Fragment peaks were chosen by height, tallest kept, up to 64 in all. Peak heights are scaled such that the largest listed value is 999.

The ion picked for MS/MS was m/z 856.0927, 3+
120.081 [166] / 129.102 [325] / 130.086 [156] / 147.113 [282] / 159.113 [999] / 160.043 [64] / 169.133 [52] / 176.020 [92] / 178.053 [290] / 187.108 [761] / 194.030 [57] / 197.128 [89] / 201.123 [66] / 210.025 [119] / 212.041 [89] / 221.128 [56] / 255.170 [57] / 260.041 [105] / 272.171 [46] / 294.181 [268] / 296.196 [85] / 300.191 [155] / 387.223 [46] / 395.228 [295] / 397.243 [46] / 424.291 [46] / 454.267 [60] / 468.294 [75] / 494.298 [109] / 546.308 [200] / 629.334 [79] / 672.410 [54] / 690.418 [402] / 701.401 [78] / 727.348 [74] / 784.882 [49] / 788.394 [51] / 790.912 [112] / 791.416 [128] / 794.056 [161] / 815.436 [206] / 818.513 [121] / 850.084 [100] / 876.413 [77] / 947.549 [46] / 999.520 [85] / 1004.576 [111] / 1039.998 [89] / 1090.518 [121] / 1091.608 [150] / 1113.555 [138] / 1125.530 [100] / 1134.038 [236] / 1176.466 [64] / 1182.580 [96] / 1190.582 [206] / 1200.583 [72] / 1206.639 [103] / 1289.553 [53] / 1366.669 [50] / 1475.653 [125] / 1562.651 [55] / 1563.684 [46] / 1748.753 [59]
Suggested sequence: SVLSTGRNPSNSC(+57.02)DSGEKPVVTFK
Assignment confidence: firm, 99%
Monoisotopic mass: 2565.2493 Da; Intensity explained: 80%; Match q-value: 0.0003; Protein: Nonsense-mediated mRNA decay factor SMG7 (Smg7, Q5RJH6); Position in protein: 524-547; Organism: Mus musculus
Fragment annotation: 120.081 imm F; 129.102 y1-H2O; 130.086 y1-NH3; 147.113 y1; 159.113 a2; 169.133 PV-CO internal; 187.108 b2; 197.128 PV internal; 201.123 LS internal; 294.181 y2; 296.196 PVV internal; 300.191 b3; 387.223 b4; 395.228 y3; 397.243 PVVT internal; 424.291 KPVV internal; 454.267 EKPV internal; 494.298 y4; 546.308 y10^2; 672.410 y6-H2O; 690.418 y6; 727.348 y13^2; 794.056 y22^3; 815.436 b8; 818.513 y7; 850.084 p-H2O^3; 876.413 y16^2; 947.549 y8; 999.520 b10; 1004.576 y9; 1039.998 y19^2; 1090.518 y20^2; 1091.608 y10; 1113.555 b11; 1125.530 y21-NH3^2; 1134.038 y21^2; 1182.580 b12-H2O; 1190.582 y22^2; 1206.639 y11; 1366.669 y12; 1475.653 b14; 1748.753 b17

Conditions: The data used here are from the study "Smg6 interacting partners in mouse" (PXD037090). Material from Mus musculus was analysed. Recorded for this sample: material: testis lysate; treatment: immunoprecipitation with anti-SMG7. Enzymatic digestion was performed using trypsin. Peptides were fragmented with HCD and the spectra were recorded on LTQ Orbitrap Elite.